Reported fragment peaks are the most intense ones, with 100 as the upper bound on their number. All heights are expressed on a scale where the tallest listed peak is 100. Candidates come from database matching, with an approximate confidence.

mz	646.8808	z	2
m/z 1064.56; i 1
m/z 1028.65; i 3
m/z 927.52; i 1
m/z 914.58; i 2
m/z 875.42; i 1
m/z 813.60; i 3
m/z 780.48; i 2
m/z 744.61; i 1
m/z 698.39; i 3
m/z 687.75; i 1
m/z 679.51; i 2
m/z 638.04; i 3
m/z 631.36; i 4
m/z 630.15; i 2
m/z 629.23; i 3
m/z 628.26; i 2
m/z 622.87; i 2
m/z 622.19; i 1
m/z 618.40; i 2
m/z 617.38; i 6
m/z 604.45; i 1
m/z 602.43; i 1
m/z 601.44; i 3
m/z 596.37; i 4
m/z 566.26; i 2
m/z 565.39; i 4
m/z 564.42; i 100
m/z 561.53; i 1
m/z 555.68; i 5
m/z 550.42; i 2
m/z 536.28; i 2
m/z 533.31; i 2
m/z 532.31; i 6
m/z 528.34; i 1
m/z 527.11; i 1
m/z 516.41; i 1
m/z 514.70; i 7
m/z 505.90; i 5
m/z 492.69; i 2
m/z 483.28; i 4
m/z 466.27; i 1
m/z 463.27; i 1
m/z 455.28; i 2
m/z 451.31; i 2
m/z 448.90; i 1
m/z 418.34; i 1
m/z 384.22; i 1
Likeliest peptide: [+304.2071]-LNIPATNVF
P(correct): 99%
Formula: C54[13C]7H98N12[15N]2O16
Monoisotopic mass: 1291.7461 Da
Error: +0.7 ppm
Intensity explained: 12%
Bond coverage: 3 of 8
Protein: Phosphoserine phosphatase (PSPH, P78330)
Neutral mass: 1291.747 Da
Termini: one end was not made by the enzyme
Stretches of unproven order: L1-N2, I3-A5, T6-N7, V8-F9
Interpreted peaks: a3 617.38 | b2 532.31 | y6-17 631.36 | precursor-18^2+ 638.04 | b5 813.60 | b7 1028.65

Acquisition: The sample was obtained from Homo sapiens. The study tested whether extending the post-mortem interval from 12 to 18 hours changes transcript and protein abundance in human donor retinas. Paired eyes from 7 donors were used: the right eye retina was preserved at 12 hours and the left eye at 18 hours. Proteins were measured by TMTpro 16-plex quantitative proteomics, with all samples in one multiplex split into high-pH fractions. Sample details: material: retina (macular punch inferior to fovea); mixed in multiplex: post-mortem interval 12 h and 18 h, 7 donors; fraction: high pH fraction 29% acetonitrile. Digestion enzyme: trypsin. Acquired on Orbitrap Eclipse with CID. Fragment masses are of low resolution, good to about 0.5 m/z.